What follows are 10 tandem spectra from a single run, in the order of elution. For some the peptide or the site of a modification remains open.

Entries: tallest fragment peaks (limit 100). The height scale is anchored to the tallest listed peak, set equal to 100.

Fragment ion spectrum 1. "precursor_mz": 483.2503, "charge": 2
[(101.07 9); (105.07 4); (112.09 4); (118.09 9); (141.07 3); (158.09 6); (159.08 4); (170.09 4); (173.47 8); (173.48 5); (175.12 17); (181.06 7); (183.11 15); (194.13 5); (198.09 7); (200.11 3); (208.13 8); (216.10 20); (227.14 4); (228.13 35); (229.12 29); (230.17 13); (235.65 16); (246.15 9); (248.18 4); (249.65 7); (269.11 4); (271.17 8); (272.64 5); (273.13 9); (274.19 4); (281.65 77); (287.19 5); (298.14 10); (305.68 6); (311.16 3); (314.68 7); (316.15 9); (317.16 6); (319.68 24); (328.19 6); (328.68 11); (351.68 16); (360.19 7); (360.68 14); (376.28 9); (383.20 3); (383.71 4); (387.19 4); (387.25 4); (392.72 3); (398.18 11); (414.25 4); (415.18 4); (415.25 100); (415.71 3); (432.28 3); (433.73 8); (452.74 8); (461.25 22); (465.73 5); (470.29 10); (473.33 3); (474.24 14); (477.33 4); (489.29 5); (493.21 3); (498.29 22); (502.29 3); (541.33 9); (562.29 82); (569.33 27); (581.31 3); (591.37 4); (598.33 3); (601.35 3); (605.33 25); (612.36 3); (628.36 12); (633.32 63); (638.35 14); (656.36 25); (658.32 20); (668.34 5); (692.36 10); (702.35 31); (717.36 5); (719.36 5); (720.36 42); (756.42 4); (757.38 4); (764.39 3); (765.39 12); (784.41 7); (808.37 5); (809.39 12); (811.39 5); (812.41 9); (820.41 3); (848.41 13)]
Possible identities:
  [+229.1629]-GQM[+15.9949]ASQV (confidence 85%)
  none of these (confidence 15%)
Modifications: a TMT 6/10/11-plex tag on the N-terminus and oxidation on M3
Monoisotopic mass: 964.4851 Da
Matched intensity: 47%
Cleavages seen: 6 of 6
Neutral mass: 964.486 Da
Residues whose order the peaks leave open: none
Peak identities:
mz,ion
101.07,imm. Q
118.09,y1
228.13,y2-H2O
229.12,y2-NH3
230.17,tag ion
246.15,y2
287.19,b1
316.15,y3-NH3
387.19,y4-NH3
387.25,a2
415.25,b2
498.29,b3-CH4SO
562.29,b3
569.33,b4-CH4SO
605.33,a4
633.32,b4
656.36,b5-CH4SO
692.36,a5
702.35,b5-H2O
720.36,b5
784.41,b6-CH4SO
848.41,b6

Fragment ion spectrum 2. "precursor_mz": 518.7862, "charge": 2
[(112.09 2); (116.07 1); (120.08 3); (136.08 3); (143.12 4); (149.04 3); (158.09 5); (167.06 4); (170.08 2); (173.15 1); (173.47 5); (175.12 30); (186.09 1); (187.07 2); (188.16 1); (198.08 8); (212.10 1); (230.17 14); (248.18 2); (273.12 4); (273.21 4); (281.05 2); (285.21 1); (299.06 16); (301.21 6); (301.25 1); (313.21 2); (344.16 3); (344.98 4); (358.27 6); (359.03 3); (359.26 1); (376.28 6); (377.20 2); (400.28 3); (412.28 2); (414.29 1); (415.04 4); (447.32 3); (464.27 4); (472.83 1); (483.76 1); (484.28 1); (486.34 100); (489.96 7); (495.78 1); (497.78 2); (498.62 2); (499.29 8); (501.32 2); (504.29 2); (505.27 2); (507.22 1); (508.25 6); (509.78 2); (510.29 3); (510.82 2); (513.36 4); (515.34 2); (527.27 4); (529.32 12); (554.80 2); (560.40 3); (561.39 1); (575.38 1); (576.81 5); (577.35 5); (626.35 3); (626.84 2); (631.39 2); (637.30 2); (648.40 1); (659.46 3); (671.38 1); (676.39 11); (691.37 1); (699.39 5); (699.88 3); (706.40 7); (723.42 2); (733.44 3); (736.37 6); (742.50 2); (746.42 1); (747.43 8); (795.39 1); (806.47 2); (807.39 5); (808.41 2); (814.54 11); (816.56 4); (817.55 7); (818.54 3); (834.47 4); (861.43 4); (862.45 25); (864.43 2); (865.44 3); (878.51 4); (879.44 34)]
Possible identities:
  [+229.1629]-AVEFADR (confidence 90%)
Modifications: a TMT 6/10/11-plex tag on the N-terminus
Monoisotopic mass: 1035.5552 Da
Matched intensity: 28%
Cleavages seen: 6 of 6
Neutral mass: 1035.558 Da
Residues whose order the peaks leave open: none
Peak identities:
mz,ion
112.09,imm. R-NH3
120.08,imm. F
158.09,y1-NH3
175.12,y1
230.17,tag ion
273.12,y2-NH3
273.21,a1
301.21,b1
344.16,y3-NH3
400.28,b2
501.32,a3
508.25,y4
509.78,parent-H2O 2+
510.29,parent-H2O 2+ 13C
529.32,b3
637.30,y5
676.39,b4
736.37,y6
747.43,b5
862.45,b6

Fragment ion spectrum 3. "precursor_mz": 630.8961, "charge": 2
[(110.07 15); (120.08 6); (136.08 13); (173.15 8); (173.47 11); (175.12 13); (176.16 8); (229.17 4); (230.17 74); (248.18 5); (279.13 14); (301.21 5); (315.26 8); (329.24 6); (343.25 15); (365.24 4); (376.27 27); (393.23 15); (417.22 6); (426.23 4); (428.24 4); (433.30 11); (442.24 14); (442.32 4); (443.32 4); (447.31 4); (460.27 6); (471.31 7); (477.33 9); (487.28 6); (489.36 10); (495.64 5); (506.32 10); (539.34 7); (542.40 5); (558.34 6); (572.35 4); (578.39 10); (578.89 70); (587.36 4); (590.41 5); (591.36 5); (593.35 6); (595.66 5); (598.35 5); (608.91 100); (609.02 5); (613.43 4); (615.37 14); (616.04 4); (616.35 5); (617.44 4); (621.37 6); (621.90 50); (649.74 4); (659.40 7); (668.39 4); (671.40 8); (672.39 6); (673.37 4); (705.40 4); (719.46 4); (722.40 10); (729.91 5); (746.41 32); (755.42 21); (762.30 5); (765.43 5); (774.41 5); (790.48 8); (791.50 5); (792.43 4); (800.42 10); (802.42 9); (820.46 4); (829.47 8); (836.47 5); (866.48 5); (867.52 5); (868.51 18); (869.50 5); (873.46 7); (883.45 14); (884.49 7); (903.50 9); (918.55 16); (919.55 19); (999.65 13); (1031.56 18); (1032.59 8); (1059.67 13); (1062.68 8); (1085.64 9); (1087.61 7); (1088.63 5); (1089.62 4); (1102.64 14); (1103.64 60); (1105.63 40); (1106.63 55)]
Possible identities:
  [+229.1629]-LQAEITK[+229.1629] (confidence 80%)
  none of these (confidence 20%)
Neutral mass: 1259.778 Da
Peak identities:
mz,ion
230.17,tag ion
315.26,a1
343.25,b1
376.27,y1
443.32,a2
471.31,b2
477.33,y2
590.41,y3
621.90,parent-H2O 2+
671.40,b4
719.46,y4
790.48,y5
867.52,b6-H2O
868.51,b6-NH3
918.55,y6
919.55,y6 13C

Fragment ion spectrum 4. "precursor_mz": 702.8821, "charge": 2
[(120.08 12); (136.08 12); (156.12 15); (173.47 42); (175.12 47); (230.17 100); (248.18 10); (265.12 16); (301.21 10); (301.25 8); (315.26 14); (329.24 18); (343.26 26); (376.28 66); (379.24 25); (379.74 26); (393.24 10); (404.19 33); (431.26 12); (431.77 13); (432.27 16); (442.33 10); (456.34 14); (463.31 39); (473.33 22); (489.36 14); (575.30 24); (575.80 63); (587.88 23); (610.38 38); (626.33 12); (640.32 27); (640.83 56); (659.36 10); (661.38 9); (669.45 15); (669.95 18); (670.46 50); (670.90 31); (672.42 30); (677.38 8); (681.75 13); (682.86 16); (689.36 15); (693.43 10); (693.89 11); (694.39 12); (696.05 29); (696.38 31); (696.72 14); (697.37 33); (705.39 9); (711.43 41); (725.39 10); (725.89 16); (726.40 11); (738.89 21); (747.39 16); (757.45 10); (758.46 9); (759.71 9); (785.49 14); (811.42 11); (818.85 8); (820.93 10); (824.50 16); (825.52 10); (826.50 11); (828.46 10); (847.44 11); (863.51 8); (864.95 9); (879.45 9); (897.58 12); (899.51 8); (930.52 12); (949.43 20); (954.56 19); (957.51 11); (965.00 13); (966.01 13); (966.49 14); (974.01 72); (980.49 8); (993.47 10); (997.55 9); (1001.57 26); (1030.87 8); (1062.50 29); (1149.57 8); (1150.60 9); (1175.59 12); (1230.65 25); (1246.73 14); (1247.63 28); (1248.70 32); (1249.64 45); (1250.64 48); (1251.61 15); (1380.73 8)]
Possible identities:
  [+229.1629]-LLSEITDNDR (confidence 65%)
  none of these (confidence 35%)
Neutral mass: 1403.750 Da
Peak identities:
mz,ion
175.12,y1
230.17,tag ion
315.26,a1
343.26,b1
404.19,y3
456.34,b2
672.42,b4
785.49,b5
949.43,y8
1001.57,b7
1062.50,y9
1230.65,b9

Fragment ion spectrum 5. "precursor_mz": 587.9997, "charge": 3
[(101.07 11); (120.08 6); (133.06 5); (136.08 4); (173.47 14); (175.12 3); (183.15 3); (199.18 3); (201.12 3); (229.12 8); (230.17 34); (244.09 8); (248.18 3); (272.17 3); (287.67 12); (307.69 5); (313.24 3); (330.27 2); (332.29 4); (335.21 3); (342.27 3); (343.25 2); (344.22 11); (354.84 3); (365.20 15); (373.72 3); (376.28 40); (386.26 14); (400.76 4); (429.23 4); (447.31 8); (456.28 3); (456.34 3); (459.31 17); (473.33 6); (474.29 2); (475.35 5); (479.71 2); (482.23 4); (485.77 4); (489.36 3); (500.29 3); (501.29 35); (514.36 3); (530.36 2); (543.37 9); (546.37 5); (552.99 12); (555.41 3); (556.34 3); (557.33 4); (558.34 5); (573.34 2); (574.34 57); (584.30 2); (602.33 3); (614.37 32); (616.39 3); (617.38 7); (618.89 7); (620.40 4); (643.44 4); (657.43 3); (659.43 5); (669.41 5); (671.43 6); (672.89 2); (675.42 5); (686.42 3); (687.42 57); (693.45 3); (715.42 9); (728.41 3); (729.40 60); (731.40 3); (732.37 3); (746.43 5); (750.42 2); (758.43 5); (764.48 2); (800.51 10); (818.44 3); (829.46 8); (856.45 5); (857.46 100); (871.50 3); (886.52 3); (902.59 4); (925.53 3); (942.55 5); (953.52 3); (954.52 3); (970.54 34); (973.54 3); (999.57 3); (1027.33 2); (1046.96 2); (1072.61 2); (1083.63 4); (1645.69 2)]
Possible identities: not identified
Neutral mass: 1760.977 Da

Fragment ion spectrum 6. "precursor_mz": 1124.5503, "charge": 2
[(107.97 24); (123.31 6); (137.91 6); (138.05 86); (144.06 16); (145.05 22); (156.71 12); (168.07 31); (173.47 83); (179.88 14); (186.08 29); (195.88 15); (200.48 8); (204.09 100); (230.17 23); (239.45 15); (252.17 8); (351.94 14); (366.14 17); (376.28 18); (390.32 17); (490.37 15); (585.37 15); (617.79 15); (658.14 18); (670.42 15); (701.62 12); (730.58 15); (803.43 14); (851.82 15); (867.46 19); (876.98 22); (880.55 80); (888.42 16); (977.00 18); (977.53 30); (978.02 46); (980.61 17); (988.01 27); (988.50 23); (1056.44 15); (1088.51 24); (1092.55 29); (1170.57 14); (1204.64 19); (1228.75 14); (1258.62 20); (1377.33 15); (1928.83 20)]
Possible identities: no peptide assigned
Neutral mass: 2247.086 Da

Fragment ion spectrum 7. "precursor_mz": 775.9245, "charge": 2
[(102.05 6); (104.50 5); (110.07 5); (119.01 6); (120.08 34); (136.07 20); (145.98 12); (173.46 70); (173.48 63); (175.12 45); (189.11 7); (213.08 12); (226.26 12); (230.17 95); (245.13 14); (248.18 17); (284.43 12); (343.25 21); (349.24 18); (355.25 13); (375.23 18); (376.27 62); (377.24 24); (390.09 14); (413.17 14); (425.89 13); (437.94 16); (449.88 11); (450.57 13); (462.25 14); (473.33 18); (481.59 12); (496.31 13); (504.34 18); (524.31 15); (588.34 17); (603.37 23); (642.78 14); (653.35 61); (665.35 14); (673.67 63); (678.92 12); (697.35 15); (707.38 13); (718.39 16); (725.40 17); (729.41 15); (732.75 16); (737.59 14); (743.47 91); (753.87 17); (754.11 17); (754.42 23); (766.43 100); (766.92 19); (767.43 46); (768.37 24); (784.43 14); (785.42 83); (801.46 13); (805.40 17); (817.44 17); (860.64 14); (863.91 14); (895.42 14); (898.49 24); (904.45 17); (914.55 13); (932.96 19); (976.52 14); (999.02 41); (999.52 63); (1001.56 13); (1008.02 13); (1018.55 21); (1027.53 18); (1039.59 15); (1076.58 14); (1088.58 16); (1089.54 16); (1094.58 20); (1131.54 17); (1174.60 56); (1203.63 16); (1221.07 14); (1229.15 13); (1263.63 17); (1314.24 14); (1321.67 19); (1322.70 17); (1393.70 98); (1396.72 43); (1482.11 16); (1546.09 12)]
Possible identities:
  [+229.1629]-FFELPPSESLR (confidence 90%)
Modifications: a TMT 6/10/11-plex tag on the N-terminus
Monoisotopic mass: 1549.8343 Da
Matched intensity: 28%
Cleavages seen: 7 of 10
Neutral mass: 1549.834 Da
Residues whose order the peaks leave open: P5-E8
Peak identities:
mz,ion
102.05,imm. E
120.08,imm. F
175.12,y1
230.17,tag ion
349.24,a1
375.23,y3
377.24,b1
496.31,a2
524.31,b2
653.35,b3
766.43,b4
766.92,parent-H2O 2+
785.42,y7
898.49,y8
1027.53,y9
1174.60,y10
1263.63,b9

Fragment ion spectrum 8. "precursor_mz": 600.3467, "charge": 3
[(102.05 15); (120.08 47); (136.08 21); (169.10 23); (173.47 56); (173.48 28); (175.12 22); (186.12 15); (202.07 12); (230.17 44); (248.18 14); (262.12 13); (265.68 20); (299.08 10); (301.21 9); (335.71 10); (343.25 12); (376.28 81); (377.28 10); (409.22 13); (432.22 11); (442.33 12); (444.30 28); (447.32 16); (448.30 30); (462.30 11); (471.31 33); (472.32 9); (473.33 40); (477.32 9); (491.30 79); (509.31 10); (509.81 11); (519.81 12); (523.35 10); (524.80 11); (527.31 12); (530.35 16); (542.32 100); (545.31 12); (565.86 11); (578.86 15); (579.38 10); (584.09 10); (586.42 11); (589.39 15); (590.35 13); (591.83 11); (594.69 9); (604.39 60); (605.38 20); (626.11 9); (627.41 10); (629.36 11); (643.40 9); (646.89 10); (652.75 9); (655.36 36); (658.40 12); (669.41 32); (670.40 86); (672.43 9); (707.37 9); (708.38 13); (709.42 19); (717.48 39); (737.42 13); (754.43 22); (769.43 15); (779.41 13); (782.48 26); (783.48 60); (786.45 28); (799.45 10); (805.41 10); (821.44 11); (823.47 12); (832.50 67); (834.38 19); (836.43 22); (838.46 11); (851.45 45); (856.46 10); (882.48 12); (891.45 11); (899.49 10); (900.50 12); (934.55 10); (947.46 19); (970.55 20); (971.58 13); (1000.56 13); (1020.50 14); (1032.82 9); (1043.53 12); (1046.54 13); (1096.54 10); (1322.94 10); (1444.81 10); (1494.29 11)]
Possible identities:
  [+229.1629]-QLAQETLQLIQER (confidence 85%)
  none of these (confidence 15%)
Modifications: a TMT 6/10/11-plex tag on the N-terminus
Monoisotopic mass: 1798.0152 Da
Matched intensity: 16%
Cleavages seen: 9 of 12
Neutral mass: 1798.018 Da
Residues whose order the peaks leave open: Q1-L2, A3-Q4, Q11-E12
Peak identities:
mz,ion
102.05,imm. E
175.12,y1
230.17,tag ion
432.22,y3
471.31,b2
545.31,y4
658.40,y5
670.40,b4
769.43,y6-NH3
786.45,y6
799.45,b5
882.48,b6-H2O
900.50,b6
1000.56,y8

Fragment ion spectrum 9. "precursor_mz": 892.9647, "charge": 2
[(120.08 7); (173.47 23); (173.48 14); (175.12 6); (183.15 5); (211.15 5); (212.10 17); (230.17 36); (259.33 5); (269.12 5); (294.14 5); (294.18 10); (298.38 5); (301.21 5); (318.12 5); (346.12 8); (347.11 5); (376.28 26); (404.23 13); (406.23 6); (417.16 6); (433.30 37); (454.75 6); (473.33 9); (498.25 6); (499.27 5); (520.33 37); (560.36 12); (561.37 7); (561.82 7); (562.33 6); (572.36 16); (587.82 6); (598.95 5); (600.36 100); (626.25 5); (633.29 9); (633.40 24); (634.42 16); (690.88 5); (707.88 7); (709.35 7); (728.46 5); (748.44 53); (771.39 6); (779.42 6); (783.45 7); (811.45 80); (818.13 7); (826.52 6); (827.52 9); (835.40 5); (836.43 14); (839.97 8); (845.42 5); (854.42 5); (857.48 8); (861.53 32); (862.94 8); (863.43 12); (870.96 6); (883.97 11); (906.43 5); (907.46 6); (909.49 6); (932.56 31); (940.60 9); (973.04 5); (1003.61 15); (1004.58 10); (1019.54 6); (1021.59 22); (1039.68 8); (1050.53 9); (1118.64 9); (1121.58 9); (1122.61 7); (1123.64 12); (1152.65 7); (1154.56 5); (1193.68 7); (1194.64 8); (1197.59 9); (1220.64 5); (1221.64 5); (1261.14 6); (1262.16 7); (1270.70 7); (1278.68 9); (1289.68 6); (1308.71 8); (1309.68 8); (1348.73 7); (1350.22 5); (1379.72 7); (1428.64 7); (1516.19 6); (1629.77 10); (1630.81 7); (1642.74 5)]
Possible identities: unassigned
Neutral mass: 1783.915 Da

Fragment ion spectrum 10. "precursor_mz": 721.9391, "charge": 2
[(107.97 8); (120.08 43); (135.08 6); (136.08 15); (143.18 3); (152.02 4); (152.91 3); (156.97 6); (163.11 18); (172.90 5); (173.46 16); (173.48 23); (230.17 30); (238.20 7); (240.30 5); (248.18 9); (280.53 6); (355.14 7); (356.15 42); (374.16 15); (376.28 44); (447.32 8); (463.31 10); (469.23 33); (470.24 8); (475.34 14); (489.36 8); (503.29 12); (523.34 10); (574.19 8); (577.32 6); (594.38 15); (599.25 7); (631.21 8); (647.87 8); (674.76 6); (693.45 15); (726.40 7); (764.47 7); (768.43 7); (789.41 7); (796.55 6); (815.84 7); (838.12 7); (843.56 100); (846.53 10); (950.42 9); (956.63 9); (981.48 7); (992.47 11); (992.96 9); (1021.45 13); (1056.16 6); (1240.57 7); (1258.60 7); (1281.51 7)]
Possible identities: not identified
Neutral mass: 1441.864 Da

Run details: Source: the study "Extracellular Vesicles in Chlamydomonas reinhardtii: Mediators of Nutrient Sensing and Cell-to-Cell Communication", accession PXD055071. The sample material stems from Chlamydomonas reinhardtii. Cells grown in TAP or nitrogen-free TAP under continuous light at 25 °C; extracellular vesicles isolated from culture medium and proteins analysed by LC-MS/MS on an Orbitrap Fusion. Sample conditions: material: extracellular vesicles from culture medium. Proteins were cut into peptides with trypsin. These are HCD spectra acquired on Orbitrap Fusion.